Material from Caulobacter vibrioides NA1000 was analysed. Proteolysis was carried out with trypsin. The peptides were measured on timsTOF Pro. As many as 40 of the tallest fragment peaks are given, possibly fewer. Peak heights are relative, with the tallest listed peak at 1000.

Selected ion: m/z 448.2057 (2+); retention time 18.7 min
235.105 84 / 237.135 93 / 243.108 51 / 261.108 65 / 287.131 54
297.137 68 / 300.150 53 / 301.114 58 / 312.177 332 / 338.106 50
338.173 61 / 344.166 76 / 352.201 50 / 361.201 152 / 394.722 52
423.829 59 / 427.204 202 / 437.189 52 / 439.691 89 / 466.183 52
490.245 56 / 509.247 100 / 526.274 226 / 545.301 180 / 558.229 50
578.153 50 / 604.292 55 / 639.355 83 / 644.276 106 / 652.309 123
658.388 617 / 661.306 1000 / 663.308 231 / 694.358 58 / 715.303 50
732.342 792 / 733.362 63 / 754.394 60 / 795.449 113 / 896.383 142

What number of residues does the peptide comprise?
7 residues in total.

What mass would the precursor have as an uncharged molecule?
By the relation M = (m/z − 1.00728) × 2, M is 894.397 Da.

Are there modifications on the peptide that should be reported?
No modifications to list.

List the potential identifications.
YAGNEWR [99%]

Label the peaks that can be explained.
235.105  b(2)
243.108  internal AGN
301.114  internal GNE
344.166  y(2)-17
361.201  y(2)
439.691  precursor-17^2
490.245  y(3)
604.292  y(4)
644.276  y(5)-17
661.306  y(5)
715.303  y(6)-17
732.342  y(6)

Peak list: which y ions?
y2, y3, y4, y5 and y6.